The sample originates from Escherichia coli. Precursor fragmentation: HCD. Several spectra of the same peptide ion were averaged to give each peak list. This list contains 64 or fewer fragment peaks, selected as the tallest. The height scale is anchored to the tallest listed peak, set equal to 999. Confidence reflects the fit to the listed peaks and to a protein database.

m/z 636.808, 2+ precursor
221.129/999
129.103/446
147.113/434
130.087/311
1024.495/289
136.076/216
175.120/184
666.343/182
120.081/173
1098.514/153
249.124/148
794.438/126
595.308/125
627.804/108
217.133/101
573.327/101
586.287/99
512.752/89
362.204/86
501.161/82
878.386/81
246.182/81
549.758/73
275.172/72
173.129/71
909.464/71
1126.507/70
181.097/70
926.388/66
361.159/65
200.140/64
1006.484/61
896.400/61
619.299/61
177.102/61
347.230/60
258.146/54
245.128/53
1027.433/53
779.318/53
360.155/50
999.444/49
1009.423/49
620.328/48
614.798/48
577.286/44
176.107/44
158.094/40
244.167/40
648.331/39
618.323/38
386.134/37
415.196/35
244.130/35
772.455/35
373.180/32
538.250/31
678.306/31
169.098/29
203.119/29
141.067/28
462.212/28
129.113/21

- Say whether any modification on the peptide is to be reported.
  Yes, the following: a sodium ion in place of a proton on E8.

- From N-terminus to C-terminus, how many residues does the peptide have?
  Residue count: 11.

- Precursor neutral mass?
  1271.601 Da, obtained as 2 × (m/z − 1.00728).

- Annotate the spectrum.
  147.113 → y1 +K
246.182 → y2 +V
347.230 → y3 +T
595.308 → y5 +PE(+21.98)
666.343 → y6 +A
794.438 → y7 +K
909.464 → y8 +D
1024.495 → y9 +D
512.752 → y9²⁺
586.287 → y10²⁺ +F
249.124 → b2 +TF
678.306 → b6
926.388 → b8 +PE(+21.98)
1027.433 → b9 +T
1126.507 → b10 +V
129.103 → y1-H2O
130.087 → y1-NH3
648.331 → y6-H2O
1006.484 → y9-H2O
1009.423 → b9-H2O
221.129 → a2
999.444 → a9
1098.514 → a10
627.804 → precursor-H2O²⁺
169.098 → AP internal
200.140 → KA internal
244.130 → DK internal
120.081 → Imm-F

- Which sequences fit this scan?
  TFDDKAPETVK and a sodium ion in place of a proton (+21.982 Da), position not fixed by the fragments
Probability: 99%
Could also be: nothing close

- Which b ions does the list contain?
  b2, b6, b8, b9 and b10.

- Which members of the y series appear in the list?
  y1, y2, y3, y5, y6, y7, y8, y9 and y10.

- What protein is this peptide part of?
  Peptidyl-prolyl cis-trans isomerase B (ppiB, P23869), residues 15 to 25.

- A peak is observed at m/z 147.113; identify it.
  You are looking at y1 at m/z 147.113, which corresponds to the last residue (K), charge 1+.